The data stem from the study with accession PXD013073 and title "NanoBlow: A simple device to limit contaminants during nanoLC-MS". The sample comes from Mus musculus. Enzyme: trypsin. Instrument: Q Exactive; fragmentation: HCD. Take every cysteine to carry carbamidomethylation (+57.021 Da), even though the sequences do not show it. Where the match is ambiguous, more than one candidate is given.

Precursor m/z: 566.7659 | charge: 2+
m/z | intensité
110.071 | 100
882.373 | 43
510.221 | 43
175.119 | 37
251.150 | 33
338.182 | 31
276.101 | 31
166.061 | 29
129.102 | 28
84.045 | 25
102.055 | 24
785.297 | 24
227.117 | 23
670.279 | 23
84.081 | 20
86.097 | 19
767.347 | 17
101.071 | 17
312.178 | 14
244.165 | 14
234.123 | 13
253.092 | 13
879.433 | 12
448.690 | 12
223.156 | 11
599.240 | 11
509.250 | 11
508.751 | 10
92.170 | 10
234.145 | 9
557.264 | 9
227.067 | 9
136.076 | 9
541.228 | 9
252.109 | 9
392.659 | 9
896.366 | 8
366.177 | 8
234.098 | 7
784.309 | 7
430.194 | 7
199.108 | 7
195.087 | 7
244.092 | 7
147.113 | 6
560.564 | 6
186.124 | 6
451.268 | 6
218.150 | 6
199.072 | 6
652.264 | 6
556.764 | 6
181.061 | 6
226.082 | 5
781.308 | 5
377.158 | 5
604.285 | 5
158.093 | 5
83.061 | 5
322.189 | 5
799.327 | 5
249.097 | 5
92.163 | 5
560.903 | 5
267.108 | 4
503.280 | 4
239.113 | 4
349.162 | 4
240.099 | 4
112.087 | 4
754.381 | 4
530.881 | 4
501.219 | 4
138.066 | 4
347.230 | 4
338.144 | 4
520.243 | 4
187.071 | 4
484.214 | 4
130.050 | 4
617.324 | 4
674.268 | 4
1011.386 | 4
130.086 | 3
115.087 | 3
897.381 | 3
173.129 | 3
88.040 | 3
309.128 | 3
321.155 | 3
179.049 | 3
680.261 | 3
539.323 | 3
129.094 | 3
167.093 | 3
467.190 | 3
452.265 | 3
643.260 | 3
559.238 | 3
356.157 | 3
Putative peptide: IHDYYEHR
Assignment confidence: 99%
Other possibilities: n/a
Molecular formula: C51H69N15O15; Calculated mass: 1131.5098 Da; Precursor mass error: +6.6 ppm; Cleavages seen: 6 of 7; Precursor neutral mass: 1131.517 Da
Annotation: imm(E-H2O) (84.05) | imm(L/I) (86.10) | imm(D) (88.04) | imm(E) (102.06) | imm(H) (110.07) | imm(R-NH3) (112.09) | imm(Y) (136.08) | y1-NH3+ (158.09) | y1+ (175.12) | a2+ (223.16) | b2+ (251.15) | y2+ (312.18) | a3+ (338.18) | b3+ (366.18) | y7-H2O++ (501.22) | y7++ (510.22) | y4+ (604.29) | y5+ (767.35) | y6+ (882.37)